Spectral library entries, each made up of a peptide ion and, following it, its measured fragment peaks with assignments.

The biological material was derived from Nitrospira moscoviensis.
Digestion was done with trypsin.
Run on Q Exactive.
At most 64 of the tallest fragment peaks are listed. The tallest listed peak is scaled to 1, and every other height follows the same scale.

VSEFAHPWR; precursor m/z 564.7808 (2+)
84.081 <0.27> 85.129 <0.14> 86.097 <0.69> 92.909 <0.17> 102.055 <0.19>(imm. E) 110.071 <0.61>(imm. H) 120.080 <0.41>(imm. F) 129.102 <0.42> 130.086 <0.24> 136.074 <0.22>
147.630 <0.17> 153.584 <0.22> 159.112 <0.28>(a2) 169.097 <0.22>(b2-H2O) 171.148 <0.27> 175.118 <0.45>(y1) 183.148 <0.38> 185.374 <0.15> 187.107 <0.22>(b2) 199.180 <0.19>
209.054 <0.22> 217.135 <0.28> 221.751 <0.20> 273.846 <0.14> 301.023 <0.19> 340.970 <0.16> 364.147 <0.16>(int. SEF) 458.249 <1.00>(y3) 470.371 <0.25> 595.302 <0.44>(y4)
666.348 <0.20>(y5) 813.402 <0.31>(y6) 834.376 <0.20>
ID confidence: confident

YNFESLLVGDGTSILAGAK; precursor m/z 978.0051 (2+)
136.075 <0.60>(imm. Y) 141.102 <0.08> 147.112 <0.10>(y1) 169.096 <0.09> 201.122 <0.13>(y2-NH3) 213.085 <0.08> 231.096 <0.08> 233.091 <0.12> 234.122 <0.09>(int. NF-CO) 250.117 <0.08>(a2)
261.086 <0.13>(b2-NH3) 262.117 <0.17>(int. NF) 275.170 <0.25>(y3) 277.117 <0.20>(int. FE) 278.112 <0.79>(b2) 283.139 <0.10> 296.195 <0.11>(int. SLL-H2O) 312.154 <0.10> 314.133 <0.21> 314.206 <0.13>(int. SLL)
329.191 <0.08> 346.138 <0.11>(int. FES-H2O) 346.173 <0.08> 346.208 <0.42>(y4) 364.149 <0.12>(int. FES) 380.158 <0.09> 391.156 <0.11> 402.244 <0.07> 425.181 <0.22>(b3) 445.200 <0.07>
447.149 <0.13> 459.225 <0.07> 459.290 <0.48>(y5) 460.287 <0.07> 493.239 <0.07> 502.248 <0.08> 509.199 <0.11> 537.195 <0.07>(b4-NH3) 554.220 <0.07>(b4) 572.375 <0.10>(y6)
573.267 <0.08> 574.247 <0.08> 622.280 <0.08> 659.410 <0.11>(y7) 687.342 <0.07> 691.305 <0.08> 697.347 <0.08> 709.312 <0.09> 725.484 <0.07> 736.330 <0.07>(b6-H2O)
737.307 <0.08>(b6-NH3) 754.340 <0.06>(b6) 817.475 <0.33>(y9) 889.395 <0.06> 911.565 <0.09> 932.501 <0.14>(y10) 989.521 <1.00>(y11) 1088.588 <0.55>(y12) 1126.655 <0.06> 1201.673 <0.33>(y13)
1294.742 <0.69> 1295.744 <0.74> 1314.752 <0.08>(y14) 1401.787 <0.12>(y15)
ID confidence: confident